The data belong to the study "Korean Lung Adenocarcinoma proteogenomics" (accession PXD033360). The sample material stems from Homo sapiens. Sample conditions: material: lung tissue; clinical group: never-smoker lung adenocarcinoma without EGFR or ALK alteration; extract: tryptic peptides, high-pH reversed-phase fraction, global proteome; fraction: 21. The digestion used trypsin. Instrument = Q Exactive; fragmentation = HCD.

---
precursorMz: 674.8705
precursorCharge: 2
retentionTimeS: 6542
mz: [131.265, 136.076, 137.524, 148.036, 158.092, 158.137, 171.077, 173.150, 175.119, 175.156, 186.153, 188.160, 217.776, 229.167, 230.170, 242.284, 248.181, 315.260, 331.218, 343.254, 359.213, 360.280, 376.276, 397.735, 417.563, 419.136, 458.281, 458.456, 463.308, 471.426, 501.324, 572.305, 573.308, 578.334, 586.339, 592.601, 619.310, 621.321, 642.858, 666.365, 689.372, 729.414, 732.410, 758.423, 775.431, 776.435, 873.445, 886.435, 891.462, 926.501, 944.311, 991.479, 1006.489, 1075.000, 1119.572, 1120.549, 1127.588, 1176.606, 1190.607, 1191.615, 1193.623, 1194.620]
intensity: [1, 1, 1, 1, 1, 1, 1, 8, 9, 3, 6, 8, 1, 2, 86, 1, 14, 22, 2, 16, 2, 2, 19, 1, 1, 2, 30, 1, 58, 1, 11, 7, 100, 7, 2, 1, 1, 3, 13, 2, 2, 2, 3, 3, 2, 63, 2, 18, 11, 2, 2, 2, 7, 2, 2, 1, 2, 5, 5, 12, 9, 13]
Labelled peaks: 376.276 [y1+], 463.308 [y2+], 578.334 [y3+], 776.435 [y5+], 891.462 [y6+], 1006.489 [y7+], 343.254 [b1+], 458.281 [b2+], 573.308 [b3+], 886.435 [b6+], 758.423 [y5-H2O+], 873.445 [y6-H2O+], 315.260 [a1+], 230.170 [cleaved tag]
Ranking:
1. (+229.16)-IDDPTDSK(+229.16) - 0.99
Modified residues: a TMT 6/10/11-plex tag on the N-terminus and a TMT 6/10/11-plex tag on K8; Share of listed intensity explained: 71%; Protein's organism: Homo sapiens; Order taken from the database: P4-T5